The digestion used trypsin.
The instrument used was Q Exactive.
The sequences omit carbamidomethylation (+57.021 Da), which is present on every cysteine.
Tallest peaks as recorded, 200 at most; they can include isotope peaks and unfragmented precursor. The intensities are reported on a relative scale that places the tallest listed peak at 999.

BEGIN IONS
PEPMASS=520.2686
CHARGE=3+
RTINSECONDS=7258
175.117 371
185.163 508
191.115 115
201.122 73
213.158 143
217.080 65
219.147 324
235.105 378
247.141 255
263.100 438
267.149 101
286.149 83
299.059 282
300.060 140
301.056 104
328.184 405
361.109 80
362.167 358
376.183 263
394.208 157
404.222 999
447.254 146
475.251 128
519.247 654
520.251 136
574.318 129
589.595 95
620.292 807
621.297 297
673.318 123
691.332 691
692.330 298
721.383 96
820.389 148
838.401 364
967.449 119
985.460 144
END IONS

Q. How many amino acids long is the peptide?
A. Length: 13 residues.

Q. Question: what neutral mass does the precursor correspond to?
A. 1557.784 Da, calculated as (m/z − 1.00728) × 3.

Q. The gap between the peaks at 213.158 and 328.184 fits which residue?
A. A difference of 115.026 is observed; it matches aspartate (D), residue mass 115.027.

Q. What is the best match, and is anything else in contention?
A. VLDFVFFATDTQR [very strong, 99%]

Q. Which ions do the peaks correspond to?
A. y1 = 175.12 | a2 = 185.16 | b2 = 213.16 | internal-TD = 217.08 | internal-FV-CO = 219.15 | internal-DF-CO = 235.11 | internal-FV = 247.14 | internal-DF = 263.10 | y2-NH3 = 286.15 | b3 = 328.18 | internal-DFV = 362.17 | internal-LDF = 376.18 | internal-FVF = 394.21 | y3 = 404.22 | a4 = 447.25 | b4 = 475.25 | b5 = 574.32 | y5 = 620.29 | y5 M+1 = 621.30 | y6-H2O = 673.32 | y6 = 691.33 | y6 M+1 = 692.33 | b6 = 721.38 | y7-H2O = 820.39 | y7 = 838.40 | y8-H2O = 967.45 | y8 = 985.46

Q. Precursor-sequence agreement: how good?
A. Error in ppm: +0.8 (calculated m/z 520.2682).

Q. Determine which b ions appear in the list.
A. b2, b3, b4, b5 and b6.

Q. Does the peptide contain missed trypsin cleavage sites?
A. The peptide contains none.